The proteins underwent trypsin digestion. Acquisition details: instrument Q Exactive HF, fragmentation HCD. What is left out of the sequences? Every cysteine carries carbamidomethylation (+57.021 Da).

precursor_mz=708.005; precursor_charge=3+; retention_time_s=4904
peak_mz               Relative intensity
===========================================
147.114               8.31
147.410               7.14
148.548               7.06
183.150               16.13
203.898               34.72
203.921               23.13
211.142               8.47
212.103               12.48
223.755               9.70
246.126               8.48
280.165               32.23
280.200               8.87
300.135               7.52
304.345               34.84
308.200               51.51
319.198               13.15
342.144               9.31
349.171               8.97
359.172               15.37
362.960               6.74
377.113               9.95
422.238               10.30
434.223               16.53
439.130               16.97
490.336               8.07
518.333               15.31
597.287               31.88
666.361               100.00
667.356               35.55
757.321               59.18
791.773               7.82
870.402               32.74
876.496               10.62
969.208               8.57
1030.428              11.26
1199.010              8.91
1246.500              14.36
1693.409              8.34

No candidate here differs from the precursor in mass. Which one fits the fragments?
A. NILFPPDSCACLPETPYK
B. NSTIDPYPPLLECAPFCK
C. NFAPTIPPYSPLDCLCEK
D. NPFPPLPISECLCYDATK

Final answer: D, NPFPPLPISECLCYDATK.

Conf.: 0.99
Ions assigned: b6 666.361 | y6 757.321 | y7 870.402 | y5 597.287 | internal CYD 439.130 | y4 434.223 | internal PL-28 183.150 | b3 359.172 | internal PPLPI 518.333 | y10 1246.500 | y3 319.198 | b2 212.103 | y8 1030.428 | b8 876.496 | internal SEC 377.113 | b3-17 342.144 | internal PL 211.142 | y1 147.114